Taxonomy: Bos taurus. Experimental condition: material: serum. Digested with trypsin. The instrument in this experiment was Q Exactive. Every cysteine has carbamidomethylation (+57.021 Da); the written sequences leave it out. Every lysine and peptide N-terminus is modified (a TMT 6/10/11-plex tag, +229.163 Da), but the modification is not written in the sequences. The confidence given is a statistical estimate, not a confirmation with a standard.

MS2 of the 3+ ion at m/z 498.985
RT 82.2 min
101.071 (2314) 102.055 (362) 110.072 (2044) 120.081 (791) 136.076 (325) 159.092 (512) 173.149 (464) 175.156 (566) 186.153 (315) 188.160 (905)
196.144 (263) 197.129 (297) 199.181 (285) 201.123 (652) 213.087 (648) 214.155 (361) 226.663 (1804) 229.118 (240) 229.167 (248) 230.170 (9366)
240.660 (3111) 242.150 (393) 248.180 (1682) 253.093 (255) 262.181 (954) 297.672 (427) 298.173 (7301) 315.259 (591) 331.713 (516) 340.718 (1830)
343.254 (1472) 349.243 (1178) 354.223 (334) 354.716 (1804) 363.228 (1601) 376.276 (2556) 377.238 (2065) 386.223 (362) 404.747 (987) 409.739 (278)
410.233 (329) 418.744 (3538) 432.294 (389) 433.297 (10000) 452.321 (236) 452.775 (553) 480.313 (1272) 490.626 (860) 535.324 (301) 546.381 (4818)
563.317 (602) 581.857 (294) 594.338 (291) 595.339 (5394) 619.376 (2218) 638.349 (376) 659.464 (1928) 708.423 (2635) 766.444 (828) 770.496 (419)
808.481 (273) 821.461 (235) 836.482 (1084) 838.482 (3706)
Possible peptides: {"LHDLQLLGK": 0.99}
PTMs: only the fixed ones
Calculated mass: 1493.9335 Da
Backbone bonds with an ion: 8 of 8
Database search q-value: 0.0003
Species: Bos taurus
Neutral mass: 1493.933 Da
Residues whose order the peaks leave open: none
Peak assignments: imm(Q) 101.071, imm(H) 110.072, int DL-CO 201.123, int LQ-CO 214.155, int DL 229.118, whole tag 230.170, b2++ 240.660, int LQ 242.150, int HD 253.093, b3++ 298.173, a1+ 315.259, b1+ 343.254, b4++ 354.716, y1+ 376.276, b5-H2O++ 409.739, b5-NH3++ 410.233, b5++ 418.744, y2+ 433.297, a2+ 452.321, b2+ 480.313, y3+ 546.381, b3+ 595.339, y4+ 659.464, b4+ 708.423, y5-NH3+ 770.496, b5+ 836.482